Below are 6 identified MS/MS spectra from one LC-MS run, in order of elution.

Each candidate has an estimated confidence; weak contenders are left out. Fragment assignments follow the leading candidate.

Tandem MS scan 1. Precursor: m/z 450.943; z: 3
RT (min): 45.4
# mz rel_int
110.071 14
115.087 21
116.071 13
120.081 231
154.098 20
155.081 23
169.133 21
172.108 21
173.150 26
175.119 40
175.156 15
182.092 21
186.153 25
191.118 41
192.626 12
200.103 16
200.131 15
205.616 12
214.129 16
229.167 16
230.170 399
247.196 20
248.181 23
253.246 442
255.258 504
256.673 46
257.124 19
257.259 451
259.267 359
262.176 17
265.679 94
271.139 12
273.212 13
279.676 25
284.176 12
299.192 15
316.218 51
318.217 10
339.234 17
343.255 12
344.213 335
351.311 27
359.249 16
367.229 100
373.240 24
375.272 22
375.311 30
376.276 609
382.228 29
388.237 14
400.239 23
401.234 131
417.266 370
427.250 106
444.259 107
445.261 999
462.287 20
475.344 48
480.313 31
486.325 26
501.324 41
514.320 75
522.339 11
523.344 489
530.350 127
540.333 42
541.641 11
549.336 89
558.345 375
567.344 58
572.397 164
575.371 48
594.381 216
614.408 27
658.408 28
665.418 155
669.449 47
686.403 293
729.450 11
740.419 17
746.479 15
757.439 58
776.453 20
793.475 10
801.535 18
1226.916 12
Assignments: 120.081 F immonium, 172.108 int. QA-CO, 200.103 int. QA, 230.170 cleaved tag, 262.176 y2++, 271.139 int. QAA, 316.218 a1, 344.213 b1, 359.249 y1-NH3, 376.276 y1, 417.266 a2, 427.250 b2-H2O, 445.261 b2, 523.344 y2, 530.350 a3, 540.333 b3-H2O, 558.345 b3, 594.381 y3, 658.408 a4, 665.418 y4, 686.403 b4, 729.450 a5, 740.419 b5-NH3, 757.439 b5, 776.453 y5-NH3, 793.475 y5
ID: [TMT6plex]-NTIQAAFK[TMT6plex] (99%)
Molecular formula: C56[13C]8H105N13[15N]2O16; Matched intensity: 58%; Backbone bonds with an ion: 7 of 7; Source protein: Cupin type-1 domain-containing protein (KIW84_024656, A0A9D5BCZ9); Position in protein: 184-191; Measured neutral mass: 1349.807 Da; Residues the ladder does not order: none

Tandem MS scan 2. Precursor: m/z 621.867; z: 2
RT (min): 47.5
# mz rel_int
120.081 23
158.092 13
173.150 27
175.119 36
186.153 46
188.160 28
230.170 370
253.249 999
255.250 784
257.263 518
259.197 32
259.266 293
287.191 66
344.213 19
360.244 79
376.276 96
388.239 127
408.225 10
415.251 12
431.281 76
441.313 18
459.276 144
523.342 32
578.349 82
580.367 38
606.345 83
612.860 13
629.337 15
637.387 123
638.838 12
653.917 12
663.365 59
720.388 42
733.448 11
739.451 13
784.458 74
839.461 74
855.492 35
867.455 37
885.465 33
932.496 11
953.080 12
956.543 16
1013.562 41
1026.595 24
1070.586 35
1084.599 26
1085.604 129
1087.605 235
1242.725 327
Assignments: 120.081 F immonium, 230.170 cleaved tag, 259.197 a1, 287.191 b1, 360.244 a2, 376.276 y1, 388.239 b2, 431.281 a3, 459.276 b3, 523.342 y2, 578.349 a4, 580.367 y3, 606.345 b4, 612.860 precursor-H2O++, 637.387 y4, 663.365 b5, 720.388 b6, 784.458 y5, 839.461 a7, 855.492 y6, 867.455 b7, 956.543 y7, 1242.725 precursor
ID: [TMT6plex]-GTAFGGFK[TMT6plex] (99%)
Molecular formula: C53[13C]8H93N11[15N]2O14; Matched intensity: 38%; Backbone bonds with an ion: 7 of 7; Measured neutral mass: 1241.719 Da; Residues the ladder does not order: none

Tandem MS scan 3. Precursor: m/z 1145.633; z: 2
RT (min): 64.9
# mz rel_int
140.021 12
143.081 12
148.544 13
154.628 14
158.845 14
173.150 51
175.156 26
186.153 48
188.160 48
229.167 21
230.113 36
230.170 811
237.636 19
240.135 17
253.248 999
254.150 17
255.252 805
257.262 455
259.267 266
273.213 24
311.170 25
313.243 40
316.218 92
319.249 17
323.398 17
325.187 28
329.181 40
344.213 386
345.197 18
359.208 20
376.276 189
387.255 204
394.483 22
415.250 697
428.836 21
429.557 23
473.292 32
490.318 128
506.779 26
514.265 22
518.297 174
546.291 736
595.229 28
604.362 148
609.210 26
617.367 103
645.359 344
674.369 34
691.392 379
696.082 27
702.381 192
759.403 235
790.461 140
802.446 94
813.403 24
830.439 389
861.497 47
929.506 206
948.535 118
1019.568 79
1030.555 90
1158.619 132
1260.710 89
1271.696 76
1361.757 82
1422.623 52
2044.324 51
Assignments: 230.113 int. TGA, 230.170 cleaved tag, 316.218 a1, 329.181 int. GAVT, 344.213 b1, 376.276 y1, 387.255 a2, 415.250 b2, 473.292 y2-NH3, 490.318 y2, 518.297 a3, 546.291 b3, 604.362 y3, 617.367 a4, 645.359 b4, 674.369 y4-NH3, 691.392 y4, 702.381 b5, 759.403 b6, 790.461 y5, 802.446 a7, 830.439 b7, 861.497 y6, 929.506 b8, 948.535 y7, 1019.568 y8, 1030.555 b9, 1158.619 b11, 1260.710 y11, 1271.696 b12, 1361.757 y12
ID: [TMT6plex]-NAMVGGAVTGALASAVSNNK[TMT6plex] (99%)
Molecular formula: C91[13C]8H170N26[15N]2O31S; Matched intensity: 66%; Backbone bonds with an ion: 18 of 19; Source protein: Outer envelope pore protein 16 (KIW84_057846, A0A9D4X498); Position in protein: 102-121; Measured neutral mass: 2289.251 Da; Residues the ladder does not order: G10-A11

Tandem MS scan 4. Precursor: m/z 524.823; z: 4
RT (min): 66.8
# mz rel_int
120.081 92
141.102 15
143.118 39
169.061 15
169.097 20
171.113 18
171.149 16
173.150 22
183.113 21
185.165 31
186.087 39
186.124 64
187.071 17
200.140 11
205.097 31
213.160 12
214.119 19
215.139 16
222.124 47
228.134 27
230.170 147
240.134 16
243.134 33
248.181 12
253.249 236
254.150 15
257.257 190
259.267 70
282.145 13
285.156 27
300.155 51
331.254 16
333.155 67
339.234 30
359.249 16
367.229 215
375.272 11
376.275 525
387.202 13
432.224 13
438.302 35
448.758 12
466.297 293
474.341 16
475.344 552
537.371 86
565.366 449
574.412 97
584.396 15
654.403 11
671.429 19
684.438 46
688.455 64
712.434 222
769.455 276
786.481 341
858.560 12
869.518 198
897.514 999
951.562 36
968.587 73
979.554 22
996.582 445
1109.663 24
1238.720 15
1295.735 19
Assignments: 120.081 F immonium, 143.118 int. GL-CO, 169.061 int. EG-H2O, 171.113 int. GL, 185.165 int. VI-CO, 186.087 int. GQ, 186.124 int. NV-CO, 187.071 int. EG, 200.140 int. QV-CO, 205.097 int. FG, 213.160 int. VI, 214.119 int. NV, 215.139 int. IE-CO, 228.134 int. QV, 230.170 cleaved tag, 243.134 int. IE, 282.145 int. IEG-H2O, 285.156 int. GQV, 300.155 int. IEG, 333.155 int. FGQ, 339.234 a1, 359.249 y1-NH3, 367.229 b1, 376.275 y1, 432.224 int. VFGQ, 438.302 a2, 466.297 b2, 475.344 y2, 537.371 a3, 565.366 b3, 574.412 y3, 671.429 y4-NH3, 684.438 a4, 688.455 y4, 712.434 b4, 769.455 b5, 858.560 y6, 869.518 a6, 897.514 b6, 968.587 a7, 979.554 b7-NH3, 996.582 b7, 1109.663 b8, 1238.720 b9, 1295.735 b10
ID: [TMT6plex]-HVVFGQVIEGLNVVK[TMT6plex] (99%)
Molecular formula: C92[13C]8H164N22[15N]2O24; Matched intensity: 83%; Backbone bonds with an ion: 14 of 14; Measured neutral mass: 2095.263 Da; Residues the ladder does not order: none

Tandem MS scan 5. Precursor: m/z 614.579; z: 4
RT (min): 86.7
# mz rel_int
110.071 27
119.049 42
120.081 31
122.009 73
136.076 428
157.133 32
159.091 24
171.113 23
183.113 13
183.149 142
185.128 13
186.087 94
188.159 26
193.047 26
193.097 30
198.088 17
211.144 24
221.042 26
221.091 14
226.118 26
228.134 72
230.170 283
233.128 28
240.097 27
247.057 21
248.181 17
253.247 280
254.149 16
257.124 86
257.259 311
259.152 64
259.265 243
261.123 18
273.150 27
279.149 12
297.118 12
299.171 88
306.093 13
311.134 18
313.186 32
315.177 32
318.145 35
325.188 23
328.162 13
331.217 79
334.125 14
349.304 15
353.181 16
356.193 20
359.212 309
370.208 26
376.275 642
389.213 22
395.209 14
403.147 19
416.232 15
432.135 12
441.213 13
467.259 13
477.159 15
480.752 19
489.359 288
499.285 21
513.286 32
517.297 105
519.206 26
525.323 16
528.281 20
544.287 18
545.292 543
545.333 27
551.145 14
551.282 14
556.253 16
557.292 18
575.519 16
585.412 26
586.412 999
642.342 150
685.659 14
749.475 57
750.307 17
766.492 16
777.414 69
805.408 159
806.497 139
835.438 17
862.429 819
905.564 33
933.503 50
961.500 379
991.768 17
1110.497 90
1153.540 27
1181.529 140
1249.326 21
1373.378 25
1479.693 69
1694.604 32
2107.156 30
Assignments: 136.076 Y immonium, 157.133 int. AI-CO, 159.091 W immonium, 171.113 int. AV, 183.149 int. PI-CO, 185.128 int. AI, 186.087 int. NA, 193.047 int. C[+45.9877]A-CO, 193.097 int. YG-CO, 211.144 int. PI, 221.042 int. C[+45.9877]A, 221.091 int. YG, 228.134 int. IN, 230.170 cleaved tag, 233.128 int. PY-CO, 257.124 int. NAA, 261.123 int. PY, 299.171 int. AIN, 306.093 int. GVC[+45.9877], 318.145 int. PYG, 331.217 a1, 334.125 int. C[+45.9877]AI, 356.193 int. NAAV, 359.212 b1, 370.208 int. AINA, 376.275 y1, 489.359 y2, 517.297 a2, 545.292 b2, 586.412 y3, 642.342 b3, 749.475 y4, 777.414 a4, 805.408 b4, 806.497 y5, 862.429 b5, 905.564 y6, 933.503 a6, 961.500 b6, 1110.497 b7, 1153.540 a8, 1181.529 b8, 1479.693 b11
ID: [+229.1629]-EWPYGVC[+45.9877]AINAAVGYPIK[+229.1629] (90%)
Source protein: Uncharacterized protein (KIW84_071809, A0A9D4VK09); Position in protein: 337-354; Measured neutral mass: 2454.287 Da

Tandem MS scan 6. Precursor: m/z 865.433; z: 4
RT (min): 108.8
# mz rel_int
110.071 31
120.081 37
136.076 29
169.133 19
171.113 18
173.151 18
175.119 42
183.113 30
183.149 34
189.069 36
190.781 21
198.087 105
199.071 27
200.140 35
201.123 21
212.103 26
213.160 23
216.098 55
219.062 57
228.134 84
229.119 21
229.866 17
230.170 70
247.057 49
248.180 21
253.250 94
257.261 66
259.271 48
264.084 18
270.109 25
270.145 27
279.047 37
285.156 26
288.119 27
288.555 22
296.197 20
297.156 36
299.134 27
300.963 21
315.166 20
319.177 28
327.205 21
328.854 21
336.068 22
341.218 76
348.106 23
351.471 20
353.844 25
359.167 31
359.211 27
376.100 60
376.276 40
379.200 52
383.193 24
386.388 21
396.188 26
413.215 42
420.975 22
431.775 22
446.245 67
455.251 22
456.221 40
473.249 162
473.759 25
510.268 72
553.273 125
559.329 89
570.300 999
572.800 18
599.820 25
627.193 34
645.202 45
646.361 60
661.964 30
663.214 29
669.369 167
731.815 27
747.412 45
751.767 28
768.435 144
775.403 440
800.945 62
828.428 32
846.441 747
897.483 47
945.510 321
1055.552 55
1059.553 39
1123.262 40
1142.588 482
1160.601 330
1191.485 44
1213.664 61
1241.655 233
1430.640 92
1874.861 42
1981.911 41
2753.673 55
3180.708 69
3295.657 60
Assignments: 171.113 int. AV, 175.119 y1, 183.113 int. SL-H2O, 189.069 int. GM, 198.087 int. NT-H2O, 200.140 int. IN-CO, 201.123 int. SL, 212.103 int. PN, 213.160 int. VI, 216.098 int. NT, 219.062 int. PC[+45.9877]-CO, 228.134 int. IN, 229.119 int. EV, 230.170 cleaved tag, 247.057 int. PC[+45.9877], 270.109 int. SEA-H2O, 279.047 int. C[+45.9877]E, 285.156 int. AVN, 288.119 int. SEA, 296.197 int. VVP, 297.156 int. VNT-H2O, 299.134 int. PNS, 315.166 int. VNT, 327.205 int. VIN, 336.068 int. C[+45.9877]EG, 341.218 int. INL, 359.167 y3-NH3, 359.211 b1, 376.100 int. PC[+45.9877]E, 396.188 int. PPNS, 446.245 b2, 456.221 y4-NH3, 473.249 y4, 553.273 y5-NH3, 559.329 b3, 570.300 y5, 646.361 b4, 663.214 int. PC[+45.9877]EGTE, 669.369 y6, 747.412 a5, 768.435 y7, 775.403 b5, 828.428 b6-H2O, 846.441 b6, 897.483 y8, 945.510 b7, 1055.552 y10, 1059.553 b8, 1142.588 b9-H2O, 1160.601 b9, 1241.655 b10-H2O, 1430.640 y13
ID: [+229.1629]-ESLSEAVNTVINLLGMQPC[+45.9877]EGTEVVPPNSR (90%)
Source protein: Coatomer subunit gamma (KIW84_074296, A0A9D4ZWN5); Position in protein: 801-830; Measured neutral mass: 3457.703 Da

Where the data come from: This one is from Lathyrus oleraceus subsp. oleraceus. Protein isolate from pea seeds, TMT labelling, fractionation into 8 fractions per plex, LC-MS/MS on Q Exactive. Conditions of this sample: material: seed protein isolate. Protease: trypsin. Measured on Q Exactive.